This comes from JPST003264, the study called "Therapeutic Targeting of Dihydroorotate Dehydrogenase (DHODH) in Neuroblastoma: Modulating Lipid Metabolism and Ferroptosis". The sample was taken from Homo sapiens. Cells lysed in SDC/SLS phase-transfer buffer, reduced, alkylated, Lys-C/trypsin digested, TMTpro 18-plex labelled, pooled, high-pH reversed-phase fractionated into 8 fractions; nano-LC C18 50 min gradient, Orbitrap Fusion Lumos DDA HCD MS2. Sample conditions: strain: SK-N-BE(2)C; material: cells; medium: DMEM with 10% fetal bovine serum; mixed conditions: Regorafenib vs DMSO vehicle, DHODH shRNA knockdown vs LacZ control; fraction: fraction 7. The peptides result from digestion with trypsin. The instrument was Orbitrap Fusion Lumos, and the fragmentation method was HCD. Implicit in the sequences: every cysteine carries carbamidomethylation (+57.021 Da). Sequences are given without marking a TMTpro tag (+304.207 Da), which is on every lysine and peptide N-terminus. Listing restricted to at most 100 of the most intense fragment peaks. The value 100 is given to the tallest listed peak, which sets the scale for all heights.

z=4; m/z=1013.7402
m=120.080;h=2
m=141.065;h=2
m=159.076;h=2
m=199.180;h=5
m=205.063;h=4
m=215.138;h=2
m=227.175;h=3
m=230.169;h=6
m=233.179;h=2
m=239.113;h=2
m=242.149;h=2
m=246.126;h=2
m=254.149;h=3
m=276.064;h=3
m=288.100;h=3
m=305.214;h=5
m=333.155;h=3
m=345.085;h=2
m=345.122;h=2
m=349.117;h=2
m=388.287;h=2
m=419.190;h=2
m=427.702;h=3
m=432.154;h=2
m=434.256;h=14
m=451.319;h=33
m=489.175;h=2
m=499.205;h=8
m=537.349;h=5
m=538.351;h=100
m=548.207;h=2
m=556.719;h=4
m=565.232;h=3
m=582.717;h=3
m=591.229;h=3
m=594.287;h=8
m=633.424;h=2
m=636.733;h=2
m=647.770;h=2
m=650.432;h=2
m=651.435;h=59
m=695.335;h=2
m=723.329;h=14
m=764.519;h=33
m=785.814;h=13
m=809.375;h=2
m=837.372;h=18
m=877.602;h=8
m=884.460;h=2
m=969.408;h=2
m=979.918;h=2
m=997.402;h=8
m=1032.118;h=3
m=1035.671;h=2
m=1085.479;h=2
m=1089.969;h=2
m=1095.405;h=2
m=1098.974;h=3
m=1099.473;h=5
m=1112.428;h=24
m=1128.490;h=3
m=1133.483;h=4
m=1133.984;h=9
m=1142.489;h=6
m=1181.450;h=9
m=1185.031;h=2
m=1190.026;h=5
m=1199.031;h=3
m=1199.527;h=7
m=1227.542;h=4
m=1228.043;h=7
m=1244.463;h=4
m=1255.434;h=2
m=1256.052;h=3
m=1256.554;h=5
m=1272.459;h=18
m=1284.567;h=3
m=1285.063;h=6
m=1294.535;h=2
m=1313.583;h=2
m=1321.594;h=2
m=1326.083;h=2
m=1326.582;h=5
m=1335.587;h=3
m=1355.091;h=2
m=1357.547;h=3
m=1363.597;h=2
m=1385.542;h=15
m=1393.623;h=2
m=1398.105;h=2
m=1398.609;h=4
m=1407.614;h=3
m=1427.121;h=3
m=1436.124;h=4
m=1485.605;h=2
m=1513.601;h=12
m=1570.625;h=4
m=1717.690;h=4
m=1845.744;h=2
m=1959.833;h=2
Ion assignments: 451.319: y1 | 538.351: y2 | 651.435: y3 | 764.519: y4 | 877.602: y5 | 1035.671: y7 | 434.256: b1 | 594.287: b2 | 723.329: b3 | 837.372: b4 | 997.402: b5 | 1112.428: b6 | 1272.459: b7 | 1385.542: b8 | 1513.601: b9 | 1570.625: b10 | 1717.690: b11 | 1845.744: b12 | 1098.974: b15(2+) | 1142.489: b16(2+) | 1199.031: b17(2+) | 1227.542: b18(2+) | 1256.052: b19(2+) | 1284.567: b20(2+) | 1363.597: b22(2+) | 633.424: y3-H2O | 1095.405: b6-NH3 | 1255.434: b7-NH3 | 1089.969: b15-H2O(2+) | 1133.483: b16-H2O(2+) | 1133.984: b16-NH3(2+) | 1190.026: b17-H2O(2+) | 1326.083: b21-H2O(2+) | 1326.582: b21-NH3(2+) | 1355.091: b22-NH3(2+) | 1398.105: b23-H2O(2+) | 1398.609: b23-NH3(2+) | 1427.121: b24-NH3(2+) | 695.335: a3 | 809.375: a4 | 969.408: a5 | 1244.463: a7 | 1357.547: a8 | 1485.605: a9 | 141.065: internal-GT-H2O | 159.076: internal-GT | 199.180: internal-LL-CO | 205.063: internal-GM[Oxidation] | 215.138: internal-LT | 227.175: internal-LL | 239.113: internal-TH | 242.149: internal-LQ | 276.064: internal-CD | 333.155: internal-QGF | 349.117: internal-GSGM[Oxidation] | 120.080: immonium F | 305.214: tag ion | 1099.473: b15(2+)+i | 1199.527: b17(2+)+i | 1228.043: b18(2+)+i | 1256.554: b19(2+)+i | 1285.063: b20(2+)+i
Candidate sequences:
1. ECENCDCLQGFQLTHSLGGGTGSGM[Oxidation]GTLLISK 99%
Modified residues: oxidation on M25
Mass error: -2.2 ppm
Share of listed intensity explained: 81%
Species: Homo sapiens